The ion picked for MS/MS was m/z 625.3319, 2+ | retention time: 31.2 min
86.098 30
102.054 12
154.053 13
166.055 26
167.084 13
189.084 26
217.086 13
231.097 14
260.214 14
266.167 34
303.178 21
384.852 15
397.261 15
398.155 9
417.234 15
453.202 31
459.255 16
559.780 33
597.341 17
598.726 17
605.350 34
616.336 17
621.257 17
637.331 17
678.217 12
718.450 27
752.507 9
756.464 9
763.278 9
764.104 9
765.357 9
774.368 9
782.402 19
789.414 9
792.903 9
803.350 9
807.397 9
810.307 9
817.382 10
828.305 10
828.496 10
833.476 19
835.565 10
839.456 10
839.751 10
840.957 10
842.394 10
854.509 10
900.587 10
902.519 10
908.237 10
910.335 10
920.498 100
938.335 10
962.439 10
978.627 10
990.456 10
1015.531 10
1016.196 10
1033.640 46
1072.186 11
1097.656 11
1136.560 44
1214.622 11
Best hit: SELSDLHAHKL (firm)
Modifications: none
Elemental formula: C54H88N16O18
Calculated monoisotopic mass: 1248.6463 Da
Precursor error: +2.4 ppm
Share of listed intensity explained: 35%
Backbone bonds with an ion: 8 of 10
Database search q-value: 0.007
Protein: Hemoglobin subunit alpha (HBA, P01966)
Organism: Bos taurus
Stretches of unproven order: S1-E2, H7-A8
Fragment assignments: {"86.098": "imm. L/I", "102.054": "imm. E", "189.084": "a2+", "217.086": "b2+", "303.178": "y5++", "397.261": "y3+", "417.234": "y7++", "559.780": "b10++", "605.350": "y5+", "616.336": "precursor-H2O++", "718.450": "y6+", "833.476": "y7+", "920.498": "y8+", "990.456": "b9+"}

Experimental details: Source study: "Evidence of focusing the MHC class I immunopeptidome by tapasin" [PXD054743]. The specimen is from Homo sapiens. Conditions of this sample: strain: LCL 721.220; material: B-lymphoblast cell line; genotype: HLA-B*44:05 with tapasin; extract: MHC class I immunoaffinity purified peptides, acid eluted; fraction: 4. Which protease was used? None; the peptides were measured undigested. MS instrument: TripleTOF 5600.